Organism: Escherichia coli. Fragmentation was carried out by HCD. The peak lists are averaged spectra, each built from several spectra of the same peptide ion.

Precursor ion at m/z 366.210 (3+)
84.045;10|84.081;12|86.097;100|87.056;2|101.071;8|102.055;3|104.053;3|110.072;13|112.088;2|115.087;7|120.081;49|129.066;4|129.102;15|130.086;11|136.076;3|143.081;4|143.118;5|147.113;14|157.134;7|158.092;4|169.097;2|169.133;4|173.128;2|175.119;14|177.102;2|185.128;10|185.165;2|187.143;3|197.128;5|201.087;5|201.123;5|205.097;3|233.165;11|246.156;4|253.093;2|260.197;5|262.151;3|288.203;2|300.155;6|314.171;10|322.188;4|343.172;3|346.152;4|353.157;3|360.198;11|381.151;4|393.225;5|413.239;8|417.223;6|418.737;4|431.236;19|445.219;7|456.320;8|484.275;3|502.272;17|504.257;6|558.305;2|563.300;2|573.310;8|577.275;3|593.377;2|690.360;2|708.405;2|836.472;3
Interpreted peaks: 147.113 = y1 +K, 260.197 = y2 +L, 456.320 = y4 +PV, 593.377 = y5 +H, 708.405 = y6 +D, 836.472 = y8 +GA, 418.737 = y8(2+), 504.257 = b5, 129.102 = y1-H2O, 130.086 = y1-NH3, 233.165 = a2, 101.071 = internal-GA-CO, 129.066 = internal-GA, 169.133 = internal-PV-CO, 177.102 = internal-FG-CO, 197.128 = internal-PV, 205.097 = internal-FG, 253.093 = internal-DH, 381.151 = internal-GADH, 84.081 = imm. K-NH3, 86.097 = imm. L/I, 110.072 = imm. H, 120.081 = imm. F
Top hit: LFGADHPVLK
Assignment confidence: 0.99
Alternative assignments: nothing close
PTMs: none; Elemental formula: C52H81N13O13; Explained intensity: 56%; Backbone bonds with an ion: 6 of 9; Organism: Escherichia coli; Order not fixed by the main ion series: L1-F2, G3-A4, P7-V8